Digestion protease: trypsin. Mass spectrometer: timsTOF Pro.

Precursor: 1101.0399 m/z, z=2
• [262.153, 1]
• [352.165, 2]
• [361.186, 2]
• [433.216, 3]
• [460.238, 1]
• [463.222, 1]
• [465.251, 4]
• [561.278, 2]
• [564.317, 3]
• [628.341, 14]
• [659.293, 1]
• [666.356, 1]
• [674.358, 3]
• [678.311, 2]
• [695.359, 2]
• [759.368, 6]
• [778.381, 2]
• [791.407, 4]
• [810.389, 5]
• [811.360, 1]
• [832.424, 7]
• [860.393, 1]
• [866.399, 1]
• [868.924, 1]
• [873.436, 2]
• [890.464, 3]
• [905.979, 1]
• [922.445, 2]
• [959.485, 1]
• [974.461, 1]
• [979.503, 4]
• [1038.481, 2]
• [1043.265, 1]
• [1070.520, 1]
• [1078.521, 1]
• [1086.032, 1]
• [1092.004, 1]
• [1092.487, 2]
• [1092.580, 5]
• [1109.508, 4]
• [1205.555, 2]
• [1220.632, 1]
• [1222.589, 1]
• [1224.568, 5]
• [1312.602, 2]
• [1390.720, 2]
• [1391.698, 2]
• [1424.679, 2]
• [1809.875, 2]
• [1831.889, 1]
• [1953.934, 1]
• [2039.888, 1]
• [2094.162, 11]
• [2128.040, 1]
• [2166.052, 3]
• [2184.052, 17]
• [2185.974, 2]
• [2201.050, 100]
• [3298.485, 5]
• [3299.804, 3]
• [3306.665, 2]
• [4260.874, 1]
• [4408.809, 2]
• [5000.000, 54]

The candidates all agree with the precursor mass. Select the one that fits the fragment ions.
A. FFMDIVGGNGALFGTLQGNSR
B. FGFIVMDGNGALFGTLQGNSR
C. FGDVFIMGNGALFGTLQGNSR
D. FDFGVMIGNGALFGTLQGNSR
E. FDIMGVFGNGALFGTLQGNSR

B

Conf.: confident
Ions assigned:
| m/z | ion |
|---|---|
| 262.153 | y2 |
| 433.216 | y4 |
| 561.278 | y5 |
| 674.358 | y6 |
| 832.424 | y8 |
| 979.503 | y9 |
| 1092.580 | y10 |
| 1220.632 | y12 |
| 1391.698 | y14 |
| 868.924 | y17++ |
| 352.165 | b3 |
| 465.251 | b4 |
| 564.317 | b5 |
| 695.359 | b6 |
| 810.389 | b7 |
| 1038.481 | b10 |
| 1109.508 | b11 |
| 1222.589 | b12 |
| 860.393 | y17-NH3++ |
| 1831.889 | y18-H2O |
| 1092.487 | b11-NH3 |
| 1205.555 | b12-NH3 |